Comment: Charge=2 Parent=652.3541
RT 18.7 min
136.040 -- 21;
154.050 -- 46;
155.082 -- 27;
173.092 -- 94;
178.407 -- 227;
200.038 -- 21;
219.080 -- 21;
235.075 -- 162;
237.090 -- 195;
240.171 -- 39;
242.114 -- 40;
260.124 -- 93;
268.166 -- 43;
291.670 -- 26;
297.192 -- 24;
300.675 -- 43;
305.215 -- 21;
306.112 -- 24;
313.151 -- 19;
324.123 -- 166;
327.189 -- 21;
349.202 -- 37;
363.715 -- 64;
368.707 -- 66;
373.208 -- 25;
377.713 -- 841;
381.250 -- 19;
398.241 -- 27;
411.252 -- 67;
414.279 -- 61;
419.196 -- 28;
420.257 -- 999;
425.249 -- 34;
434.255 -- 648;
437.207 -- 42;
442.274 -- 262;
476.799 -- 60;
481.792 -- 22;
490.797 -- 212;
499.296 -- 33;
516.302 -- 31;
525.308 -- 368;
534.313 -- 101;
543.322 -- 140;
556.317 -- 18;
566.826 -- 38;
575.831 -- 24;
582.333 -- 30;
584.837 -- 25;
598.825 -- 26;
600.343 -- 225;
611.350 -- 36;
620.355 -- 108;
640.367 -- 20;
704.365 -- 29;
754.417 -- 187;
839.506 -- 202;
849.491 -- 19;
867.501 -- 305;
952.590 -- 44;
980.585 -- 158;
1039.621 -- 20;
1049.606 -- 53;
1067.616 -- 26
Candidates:
1. [TMTpro]-HTGPGILSM[Oxidation]A (likely)
2. [TMTpro]-HTGPGLLSM[Oxidation]A (long shot)
Precursor neutral mass: 1302.694 Da
Ions assigned, taking the likeliest candidate:
- 237.090: y2+
- 324.123: y3+
- 437.207: y4+
- 704.365: y7+
- 442.274: b1+
- 543.322: b2+
- 600.343: b3+
- 754.417: b5+
- 377.713: b5++
- 867.501: b6+
- 434.255: b6++
- 980.585: b7+
- 490.797: b7++
- 1067.616: b8+
- 534.313: b8++
- 173.092: y2-CH4SO+
- 219.080: y2-H2O+
- 260.124: y3-CH4SO+
- 306.112: y3-H2O+
- 373.208: y4-CH4SO+
- 419.196: y4-H2O+
- 640.367: y7-CH4SO+
- 525.308: b2-H2O+
- 582.333: b3-H2O+
- 368.707: b5-H2O++
- 849.491: b6-H2O+
- 425.249: b6-H2O++
- 481.792: b7-H2O++
- 1049.606: b8-H2O+
- 598.825: b9-H2O++
- 414.279: a1+
- 839.506: a6+
- 952.590: a7+
- 1039.621: a8+
- 620.355: precursor-CH4SO++
- 155.082: internal GP
- 235.075: internal SM[Oxidation]
- 268.166: internal PGI
- 313.151: internal TGPG
- 381.250: internal PGIL
- 305.215: intact tag

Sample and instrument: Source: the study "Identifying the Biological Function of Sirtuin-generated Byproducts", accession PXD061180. Source species: Homo sapiens. The sample: strain: HCT116; material: cell lysate; extract: soluble fraction after 48-58 °C heat gradient; multiplexed treatments: water control, O-acetyl-ADP-ribose, ADP-ribose, nicotinamide, NAD, AMP (1 mM each). The proteins had been digested by trypsin. Data were collected with HCD fragmentation on Orbitrap Fusion Lumos.